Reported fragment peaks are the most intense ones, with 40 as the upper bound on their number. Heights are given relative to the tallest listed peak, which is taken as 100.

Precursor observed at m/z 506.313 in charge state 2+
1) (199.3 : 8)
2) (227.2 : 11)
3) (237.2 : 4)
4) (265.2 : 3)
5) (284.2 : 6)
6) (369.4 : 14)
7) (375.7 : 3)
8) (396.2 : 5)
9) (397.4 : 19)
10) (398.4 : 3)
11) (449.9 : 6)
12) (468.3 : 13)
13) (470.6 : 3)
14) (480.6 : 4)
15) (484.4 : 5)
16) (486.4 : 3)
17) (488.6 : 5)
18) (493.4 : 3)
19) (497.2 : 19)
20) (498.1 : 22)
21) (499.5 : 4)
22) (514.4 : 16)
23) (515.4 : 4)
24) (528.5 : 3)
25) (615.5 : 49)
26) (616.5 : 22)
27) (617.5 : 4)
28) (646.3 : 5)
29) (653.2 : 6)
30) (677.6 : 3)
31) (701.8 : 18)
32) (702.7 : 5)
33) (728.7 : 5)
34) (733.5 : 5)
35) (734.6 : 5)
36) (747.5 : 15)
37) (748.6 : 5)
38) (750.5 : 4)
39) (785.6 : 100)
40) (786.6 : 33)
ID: LLGITPLER
Match confidence: probable
Next best: LLGLTPLER, unlikely
Leucine and isoleucine cannot be told apart here.
Calculated mass: 1010.6124 Da | Bond coverage: 5 of 8 | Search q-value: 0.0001
Ions assigned for the leading candidate: 199.3 (a2), 227.2 (b2), 284.2 (b3), 369.4 (a4), 397.4 (b4), 398.4 (b4+i), 449.9 (y8(2+)), 480.6 (b5-H2O), 514.4 (y4), 515.4 (y4+i), 615.5 (y5), 616.5 (y5+i), 785.6 (y7), 786.6 (y7+i)

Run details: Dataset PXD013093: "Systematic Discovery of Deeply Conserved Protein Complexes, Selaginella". Taxon: Selaginella moellendorffii. Conditions of this sample: run type: fraction series; material: green tissue; extract: native protein extract, size exclusion chromatography; fraction: SEC fraction 20. The digest was prepared with trypsin. Data acquired on Orbitrap Fusion Lumos. Low-resolution MS/MS; allow 0.5 m/z on fragment masses.